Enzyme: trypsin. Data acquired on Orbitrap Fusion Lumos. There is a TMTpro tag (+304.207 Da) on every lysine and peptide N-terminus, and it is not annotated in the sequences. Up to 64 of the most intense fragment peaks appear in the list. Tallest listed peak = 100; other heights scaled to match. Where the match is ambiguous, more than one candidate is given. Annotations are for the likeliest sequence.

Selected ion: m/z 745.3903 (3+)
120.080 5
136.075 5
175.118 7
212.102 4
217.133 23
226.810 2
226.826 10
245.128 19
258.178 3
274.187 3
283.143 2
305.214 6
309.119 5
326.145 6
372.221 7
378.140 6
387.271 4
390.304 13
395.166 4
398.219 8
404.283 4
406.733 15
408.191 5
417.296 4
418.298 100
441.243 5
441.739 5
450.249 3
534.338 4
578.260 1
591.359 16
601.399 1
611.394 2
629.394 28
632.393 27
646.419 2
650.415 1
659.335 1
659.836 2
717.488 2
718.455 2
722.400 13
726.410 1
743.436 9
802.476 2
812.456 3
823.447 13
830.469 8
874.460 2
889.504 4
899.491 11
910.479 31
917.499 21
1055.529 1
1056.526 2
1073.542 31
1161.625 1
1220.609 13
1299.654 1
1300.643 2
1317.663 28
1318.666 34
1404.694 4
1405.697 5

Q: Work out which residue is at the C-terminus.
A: Arginine (R)

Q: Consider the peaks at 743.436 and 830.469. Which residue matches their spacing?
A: With a residue mass of 87.032, serine (S) matches the gap of 87.033.

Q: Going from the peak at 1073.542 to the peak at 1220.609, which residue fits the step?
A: The gap is 147.067, which matches phenylalanine (F), residue mass 147.068.

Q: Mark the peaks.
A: y1 at 175.118, y2 at 274.187, y3 at 387.271, y4 at 534.338, y5 at 591.359, y6 at 722.400, y7 at 823.447, y8 at 910.479, y9 at 1073.542, y10 at 1220.609, y11 at 1317.663, y11²⁺ at 659.335, y12 at 1404.694, b1 at 418.298, b3 at 629.394, b4 at 743.436, b5 at 830.469, b6 at 917.499, b8 at 1161.625, y9-H2O at 1055.529, y9-NH3 at 1056.526, y11-H2O at 1299.654, y11-NH3 at 1300.643, b4-NH3 at 726.410, b5-H2O at 812.456, b6-H2O at 899.491, a1 at 390.304, a3 at 601.399, a5 at 802.476, a6 at 889.504, int. PN at 212.102, int. PF-CO at 217.133, int. PF at 245.128, int. PNN at 326.145, int. PFY at 408.191, immonium F at 120.080, immonium Y at 136.075, intact tag at 305.214, y11²⁺ isotope at 659.836, y11 isotope at 1318.666, y12 isotope at 1405.697

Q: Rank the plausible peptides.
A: LPNNSSPFYSTMGFLVR (99%)